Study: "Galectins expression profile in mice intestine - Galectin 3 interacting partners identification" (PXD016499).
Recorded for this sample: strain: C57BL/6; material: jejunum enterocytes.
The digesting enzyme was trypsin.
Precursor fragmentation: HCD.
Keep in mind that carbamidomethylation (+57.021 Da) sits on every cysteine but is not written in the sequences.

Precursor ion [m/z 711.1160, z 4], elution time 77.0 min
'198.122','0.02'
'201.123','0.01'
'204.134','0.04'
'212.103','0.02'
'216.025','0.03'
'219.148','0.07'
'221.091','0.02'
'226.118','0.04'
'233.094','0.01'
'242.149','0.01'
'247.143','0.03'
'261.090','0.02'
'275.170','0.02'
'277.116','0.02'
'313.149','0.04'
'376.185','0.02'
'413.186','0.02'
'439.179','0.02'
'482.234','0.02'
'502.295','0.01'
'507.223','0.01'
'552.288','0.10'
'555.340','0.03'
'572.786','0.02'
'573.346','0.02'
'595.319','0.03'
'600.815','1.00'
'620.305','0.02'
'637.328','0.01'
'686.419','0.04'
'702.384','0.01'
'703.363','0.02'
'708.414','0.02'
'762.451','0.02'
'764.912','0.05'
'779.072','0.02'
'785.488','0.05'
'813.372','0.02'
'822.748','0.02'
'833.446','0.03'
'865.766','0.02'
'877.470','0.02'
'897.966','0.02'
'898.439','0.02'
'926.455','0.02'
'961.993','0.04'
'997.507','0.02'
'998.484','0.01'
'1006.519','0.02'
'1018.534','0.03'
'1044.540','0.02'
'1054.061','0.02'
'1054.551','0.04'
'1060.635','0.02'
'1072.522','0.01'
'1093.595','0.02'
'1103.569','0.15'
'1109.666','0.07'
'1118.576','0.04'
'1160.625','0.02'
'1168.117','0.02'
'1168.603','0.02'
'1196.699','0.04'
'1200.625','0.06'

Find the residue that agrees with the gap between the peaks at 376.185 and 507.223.
Gap: 131.038 | Match: methionine (M) | Residue mass: 131.040

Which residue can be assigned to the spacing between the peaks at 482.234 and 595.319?
Observed difference: 113.085. Matching residue: leucine or isoleucine (L/I). Residue mass: 113.084.

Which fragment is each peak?
219.148: a2
247.143: b2
376.185: b3
482.234: y4
507.223: b4
595.319: y5
708.414: y6
764.912: y13^2
779.072: y20^3
822.748: y21^3
833.446: y14^2
865.766: y22^3
897.966: y15^2
961.993: y16^2
1018.534: y17^2
1054.061: y18^2
1118.576: y19^2
1160.625: y10
1168.117: y20^2
1200.625: b21-17^2

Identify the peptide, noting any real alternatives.
1. VFEMVEALQEHPRDPNQILIGYSR 99%
Probably co-isolated: GYPPEDIFNLAGK/2 at m/z 710.86, with y2 204.134, b2 221.091, y3 275.170, y5 502.295, y7 762.451, y8 877.470, y9 1006.519, y10 1103.569